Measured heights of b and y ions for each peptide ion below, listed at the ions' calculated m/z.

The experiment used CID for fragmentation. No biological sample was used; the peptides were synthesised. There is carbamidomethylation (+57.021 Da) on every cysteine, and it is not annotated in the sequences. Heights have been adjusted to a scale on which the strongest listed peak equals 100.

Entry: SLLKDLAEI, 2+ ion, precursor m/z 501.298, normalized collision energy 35
- 201.123  24 b2
- 261.145  8 y2
- 279.168  1 b5++
- 314.207  8 b3
- 332.182  7 y3
- 335.710  1 b6++
- 371.229  4 b7++
- 401.239  3 y7++
- 435.750  49 b8++
- 442.302  4 b4
- 445.266  4 y4
- 457.781  2 y8++
- 557.329  3 b5
- 560.293  4 y5
- 670.413  22 b6
- 688.388  14 y6
- 741.451  36 b7
- 801.472  51 y7
- 870.493  100 b8
- 914.556  1 y8

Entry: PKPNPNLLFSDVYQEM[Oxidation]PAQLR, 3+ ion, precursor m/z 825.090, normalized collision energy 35
- 244.153  3 y4++
- 288.203  7 y2
- 292.679  3 y5++
- 323.208  5 b3
- 366.197  3 y6++
- 381.219  3 b7++
- 416.262  7 y3
- 437.251  3 b4
- 487.299  8 y4
- 494.748  9 y8++
- 511.295  20 b9++
- 534.303  7 b5
- 554.811  4 b10++
- 576.279  15 y9++
- 584.352  93 y5
- 612.325  40 b11++
- 648.346  7 b6
- 683.327  3 y11++
- 726.843  20 y12++
- 731.387  53 y6
- 743.390  23 b13++
- 761.430  23 b7
- 800.377  24 y13++
- 807.420  100 b14++
- 860.429  38 y7
- 871.941  15 b15++
- 874.515  21 b8
- 913.461  8 y15++
- 945.459  45 b16++
- 970.483  3 y16++
- 988.488  27 y8
- 1021.583  11 b9
- 1029.504  17 b18++
- 1093.533  12 b19++
- 1108.615  7 b10
- 1151.551  26 y9
- 1188.604  5 y20++
- 1223.642  4 b11
- 1250.620  7 y10
- 1322.710  16 b12
- 1365.647  4 y11
- 1452.679  4 y12
- 1485.774  5 b13
- 1742.875  2 b15

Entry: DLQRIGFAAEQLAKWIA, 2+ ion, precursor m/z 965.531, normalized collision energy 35
- 357.177  1 b3
- 389.218  1 y3
- 451.248  1 b8++
- 479.771  1 y8++
- 486.767  1 b9++
- 513.278  6 b4
- 515.290  1 y9++
- 517.313  4 y4
- 551.288  1 b10++
- 588.350  2 y5
- 615.317  3 b11++
- 624.343  1 y11++
- 626.362  7 b5
- 671.859  6 b12++
- 683.383  4 b6
- 701.434  1 y6
- 707.378  3 b13++
- 709.396  1 y13++
- 771.425  3 b14++
- 787.446  1 y14++
- 829.493  3 y7
- 830.452  9 b7
- 851.475  8 y15++
- 864.465  100 b15++
- 901.489  11 b8
- 908.017  22 y16++
- 921.007  62 b16++
- 958.536  1 y8
- 972.526  10 b9
- 1029.573  2 y9
- 1100.610  2 y10
- 1101.569  16 b10
- 1229.627  13 b11
- 1247.678  1 y11
- 1304.700  2 y12
- 1342.711  21 b12
- 1413.749  41 b13
- 1417.784  1 y13
- 1541.844  14 b14
- 1573.885  1 y14
- 1701.943  1 y15
- 1727.923  1 b15

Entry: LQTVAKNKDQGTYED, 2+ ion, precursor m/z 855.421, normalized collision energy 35
- 242.150  6 b2
- 263.087  3 y2
- 343.198  19 b3
- 378.224  1 b7++
- 426.151  13 y3
- 442.266  7 b4
- 442.272  7 b8++
- 478.204  2 y8++
- 513.303  10 b5
- 527.198  4 y4
- 535.225  1 y9++
- 563.814  6 b10++
- 584.220  8 y5
- 592.325  1 b11++
- 599.273  2 y10++
- 634.791  7 y11++
- 641.398  13 b6
- 642.849  12 b12++
- 684.326  15 y12++
- 712.278  67 y6
- 724.381  29 b13++
- 734.849  63 y13++
- 755.441  19 b7
- 788.902  99 b14++
- 798.879  8 y14++
- 827.305  23 y7
- 883.536  26 b8
- 955.400  27 y8
- 998.563  100 b9
- 1069.443  88 y9
- 1126.621  50 b10
- 1183.643  13 b11
- 1197.538  48 y10
- 1268.575  83 y11
- 1284.691  23 b12
- 1367.644  18 y12
- 1447.754  3 b13
- 1468.691  34 y13
- 1576.797  1 b14

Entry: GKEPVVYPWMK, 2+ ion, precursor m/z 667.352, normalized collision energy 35
- 186.124  1 b2
- 278.153  1 y2
- 315.166  24 b3
- 362.678  1 y5++
- 387.213  1 b7++
- 412.212  1 y6++
- 412.219  1 b4
- 461.746  1 y7++
- 464.233  1 y3
- 510.273  5 y8++
- 511.287  3 b5
- 528.779  1 b9++
- 561.285  22 y4
- 574.794  3 y9++
- 594.299  1 b10++
- 610.356  11 b6
- 724.349  26 y5
- 773.419  9 b7
- 823.417  11 y6
- 870.472  1 b8
- 922.486  4 y7
- 1019.538  100 y8
- 1056.551  2 b9
- 1148.581  21 y9
- 1187.592  4 b10

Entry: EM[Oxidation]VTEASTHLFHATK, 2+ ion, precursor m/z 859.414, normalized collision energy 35
- 248.160  5 y2
- 277.085  8 b2
- 319.198  21 y3
- 376.154  10 b3
- 456.257  43 y4
- 477.201  4 b4
- 477.761  4 y8++
- 501.713  3 b9++
- 521.277  12 y9++
- 558.255  3 b10++
- 603.325  64 y5
- 606.244  6 b5
- 621.317  6 y11++
- 631.790  11 b11++
- 671.841  45 y12++
- 677.281  20 b6
- 700.319  22 b12++
- 716.409  33 y6
- 721.375  66 y13++
- 735.838  48 b13++
- 764.313  15 b7
- 786.362  86 b14++
- 853.468  11 y7
- 865.361  3 b8
- 954.516  53 y8
- 1002.420  15 b9
- 1041.548  100 y9
- 1112.585  79 y10
- 1115.504  39 b10
- 1241.627  33 y11
- 1262.572  44 b11
- 1342.675  55 y12
- 1399.631  23 b12
- 1441.743  28 y13
- 1470.668  22 b13
- 1571.716  7 b14
- 1588.779  2 y14

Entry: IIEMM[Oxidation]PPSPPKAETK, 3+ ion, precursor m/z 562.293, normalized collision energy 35
- 189.105  1 y3++
- 227.175  7 b2
- 248.160  2 y2
- 337.198  1 y6++
- 356.218  1 b3
- 377.203  1 y3
- 385.724  1 y7++
- 429.240  1 y8++
- 448.240  1 y4
- 487.258  4 b4
- 526.293  12 y10++
- 576.335  1 y5
- 599.810  6 y11++
- 619.320  1 b11++
- 634.294  2 b5
- 665.331  11 y12++
- 673.388  1 y6
- 719.359  3 b13++
- 729.852  100 y13++
- 769.883  1 b14++
- 770.441  1 y7
- 786.394  9 y14++
- 828.399  1 b7
- 857.473  1 y8
- 915.431  1 b8
- 954.525  1 y9
- 1012.484  1 b9
- 1051.578  1 y10
- 1109.537  1 b10

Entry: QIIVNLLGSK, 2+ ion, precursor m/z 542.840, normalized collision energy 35
- 234.145  3 y2
- 242.150  14 b2
- 291.166  23 y3
- 316.192  1 y6++
- 355.234  7 b3
- 404.250  19 y4
- 422.269  32 y8++
- 454.302  5 b4
- 478.811  3 y9++
- 517.334  22 y5
- 568.345  1 b5
- 631.377  100 y6
- 681.429  4 b6
- 730.446  63 y7
- 794.513  3 b7
- 843.530  46 y8
- 851.535  3 b8
- 938.567  2 b9
- 956.614  2 y9